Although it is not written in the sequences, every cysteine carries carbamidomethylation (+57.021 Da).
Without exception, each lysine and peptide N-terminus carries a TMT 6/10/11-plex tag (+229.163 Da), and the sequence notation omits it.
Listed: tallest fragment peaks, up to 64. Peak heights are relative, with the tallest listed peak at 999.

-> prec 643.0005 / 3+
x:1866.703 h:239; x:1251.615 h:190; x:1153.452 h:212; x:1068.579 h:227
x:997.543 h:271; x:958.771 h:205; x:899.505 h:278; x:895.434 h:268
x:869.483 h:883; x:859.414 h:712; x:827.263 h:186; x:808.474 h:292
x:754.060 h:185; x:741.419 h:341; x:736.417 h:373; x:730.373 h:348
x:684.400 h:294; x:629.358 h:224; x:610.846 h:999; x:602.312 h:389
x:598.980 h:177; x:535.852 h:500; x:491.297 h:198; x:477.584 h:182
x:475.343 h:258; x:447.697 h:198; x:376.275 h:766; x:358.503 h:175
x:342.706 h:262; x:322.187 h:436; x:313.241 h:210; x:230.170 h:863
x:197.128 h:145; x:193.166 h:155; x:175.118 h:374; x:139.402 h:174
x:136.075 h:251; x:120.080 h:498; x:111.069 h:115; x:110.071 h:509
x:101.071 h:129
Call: AWDQEAQGAGPELGLR
Certainty: 99%
Calculated monoisotopic mass: 1925.9798 Da
Bonds covered: 8 of 15
Order taken from the database: A1-D3, G8-A9, P11-L15
Interpreted peaks:
mz,ion
175.118,y1
684.400,y6
342.706,y6^2
741.419,y7
869.483,y9
997.543,y10
1068.579,y11
602.312,b3
730.373,b4
859.414,b5
101.071,immonium Q
230.170,tag ion

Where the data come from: The sample was prepared from Felis catus. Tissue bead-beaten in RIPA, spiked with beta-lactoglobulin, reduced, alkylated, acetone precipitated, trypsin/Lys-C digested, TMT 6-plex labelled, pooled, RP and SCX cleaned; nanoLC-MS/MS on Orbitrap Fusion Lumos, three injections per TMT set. Sample details: material: kidney medulla. Protease for the digest: trypsin. The mass spectrometer used for acquisition was Orbitrap Fusion Lumos.